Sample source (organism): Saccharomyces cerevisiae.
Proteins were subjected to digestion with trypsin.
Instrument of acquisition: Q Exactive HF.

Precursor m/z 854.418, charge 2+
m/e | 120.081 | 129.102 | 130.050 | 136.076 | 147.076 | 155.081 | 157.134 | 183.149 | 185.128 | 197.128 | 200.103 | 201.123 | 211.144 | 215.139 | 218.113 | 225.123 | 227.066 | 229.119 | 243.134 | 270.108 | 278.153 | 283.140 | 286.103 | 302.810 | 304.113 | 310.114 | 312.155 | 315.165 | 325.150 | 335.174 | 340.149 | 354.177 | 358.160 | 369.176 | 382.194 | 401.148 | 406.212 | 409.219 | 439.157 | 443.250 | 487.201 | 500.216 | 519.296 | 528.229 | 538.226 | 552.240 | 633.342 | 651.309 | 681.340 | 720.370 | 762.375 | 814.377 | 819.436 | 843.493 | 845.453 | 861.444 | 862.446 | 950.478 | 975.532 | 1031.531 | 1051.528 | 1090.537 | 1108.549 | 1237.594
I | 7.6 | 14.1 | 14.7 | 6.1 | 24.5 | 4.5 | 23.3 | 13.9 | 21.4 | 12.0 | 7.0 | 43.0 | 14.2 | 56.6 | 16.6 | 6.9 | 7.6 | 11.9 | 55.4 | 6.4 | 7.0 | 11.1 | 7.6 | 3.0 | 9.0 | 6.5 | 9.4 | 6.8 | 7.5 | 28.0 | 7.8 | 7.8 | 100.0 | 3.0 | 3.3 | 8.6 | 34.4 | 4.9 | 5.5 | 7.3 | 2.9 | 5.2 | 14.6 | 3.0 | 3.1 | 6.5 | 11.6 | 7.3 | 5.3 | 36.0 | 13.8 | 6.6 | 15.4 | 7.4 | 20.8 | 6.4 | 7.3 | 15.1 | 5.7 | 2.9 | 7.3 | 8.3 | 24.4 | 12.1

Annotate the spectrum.
278.153 is y2, 335.174 is y3, 406.212 is y4, 519.296 is y5, 633.342 is y6, 720.370 is y7, 819.436 is y8, 950.478 is y9, 1051.528 is y10, 1108.549 is y11, 1237.594 is y12, 243.134 is b2, 358.160 is b3, 129.102 is y1-H2O, 1090.537 is y11-H2O, 225.123 is b2-H2O, 340.149 is b3-H2O, 215.139 is a2, 157.134 is internal LA-CO, 185.128 is internal LA, 201.123 is internal DI-CO, 229.119 is internal DI, 315.165 is internal SNL, 487.201 is internal EDIE

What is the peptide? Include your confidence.
1. IEDIEGTMVSNLAGMK (confident)

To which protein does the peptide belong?
Glucose-6-phosphate 1-epimerase (YMR099C, Q03161), residues 164 to 179.

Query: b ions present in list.
b2 and b3.

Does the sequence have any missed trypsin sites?
It has none.